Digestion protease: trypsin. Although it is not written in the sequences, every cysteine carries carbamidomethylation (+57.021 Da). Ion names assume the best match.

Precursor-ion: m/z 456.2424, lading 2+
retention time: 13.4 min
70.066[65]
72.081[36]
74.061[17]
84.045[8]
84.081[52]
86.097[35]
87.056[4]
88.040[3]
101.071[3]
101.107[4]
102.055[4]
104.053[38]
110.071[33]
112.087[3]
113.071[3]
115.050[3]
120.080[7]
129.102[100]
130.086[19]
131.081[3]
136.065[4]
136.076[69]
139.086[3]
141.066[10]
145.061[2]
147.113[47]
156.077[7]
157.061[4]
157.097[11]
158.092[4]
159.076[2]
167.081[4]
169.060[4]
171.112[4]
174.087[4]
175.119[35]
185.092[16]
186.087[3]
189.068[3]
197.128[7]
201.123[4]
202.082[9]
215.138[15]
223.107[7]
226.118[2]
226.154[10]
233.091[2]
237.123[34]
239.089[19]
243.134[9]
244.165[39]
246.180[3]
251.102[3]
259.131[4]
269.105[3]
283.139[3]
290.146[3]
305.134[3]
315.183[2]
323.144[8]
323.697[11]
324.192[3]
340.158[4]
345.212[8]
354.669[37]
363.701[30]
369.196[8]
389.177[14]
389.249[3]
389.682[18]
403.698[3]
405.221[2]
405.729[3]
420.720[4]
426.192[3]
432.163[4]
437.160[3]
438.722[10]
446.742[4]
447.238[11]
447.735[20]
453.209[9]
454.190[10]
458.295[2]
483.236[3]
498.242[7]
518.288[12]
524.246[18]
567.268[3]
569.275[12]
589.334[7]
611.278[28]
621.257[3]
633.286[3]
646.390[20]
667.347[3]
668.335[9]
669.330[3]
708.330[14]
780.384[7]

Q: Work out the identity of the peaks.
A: 147.11 = y1+ +K; 244.17 = y2+ +P; 345.21 = y3+ +T; 458.30 = y4+ +I; 589.33 = y5+ +M; 363.70 = y6++ +H; 420.72 = y7++ +N; 186.09 = b2+ +AN; 323.14 = b3+ +H; 454.19 = b4+ +M; 567.27 = b5+ +I; 129.10 = y1-H2O+; 130.09 = y1-NH3+; 226.15 = y2-H2O+; 169.06 = b2-NH3+; 305.13 = b3-H2O+; 437.16 = b4-NH3+; 158.09 = a2+; 426.19 = a4+; 447.24 = parent-H2O++; 447.74 = parent-NH3++; 483.24 = int(HMIT); 70.07 = Imm-P; 74.06 = Imm-T; 84.08 = Imm-K-NH3; 86.10 = Imm-L/I; 87.06 = Imm-N; 101.11 = Imm-K; 104.05 = Imm-M; 110.07 = Imm-H

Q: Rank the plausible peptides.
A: {"ANHMITPK": 0.99}

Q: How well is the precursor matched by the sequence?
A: Expected m/z 456.2420; deviation +0.8 ppm.